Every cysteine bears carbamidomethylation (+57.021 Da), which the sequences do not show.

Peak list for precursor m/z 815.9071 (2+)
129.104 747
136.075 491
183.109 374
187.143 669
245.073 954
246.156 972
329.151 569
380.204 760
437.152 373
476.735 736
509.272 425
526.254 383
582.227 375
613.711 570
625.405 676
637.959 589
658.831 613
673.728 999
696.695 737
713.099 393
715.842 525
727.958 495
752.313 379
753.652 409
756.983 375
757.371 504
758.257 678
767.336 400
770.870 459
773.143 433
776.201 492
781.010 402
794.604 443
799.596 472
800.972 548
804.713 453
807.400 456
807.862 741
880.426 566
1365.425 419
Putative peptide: SLDNVVEDIRDEAR
Reliability: low
Observed mass: 1629.800 Da
Fragment annotation:
y2: 246.16
y12^2: 715.84
b7: 757.37
parent-NH3^2: 807.40
b2-H2O: 183.11

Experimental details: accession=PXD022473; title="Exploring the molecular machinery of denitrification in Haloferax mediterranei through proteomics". The sample analysed here came from Haloferax mediterranei ATCC 33500. Sample conditions: strain: R-4 (ATCC 33500); material: membrane fraction (detergent micelles); genotype: wild type; treatment: anaerobic with 50 mM nitrate (denitrifying); time: 6 days anaerobic incubation; medium: 20% salt water with 0.5% yeast extract; extract: Triton X-100 solubilised membrane proteins; method: reversed-phase peptide LC, positive ESI QTOF, Auto MS/MS. Enzymatic digestion was performed using trypsin. Fragmentation was done with CID.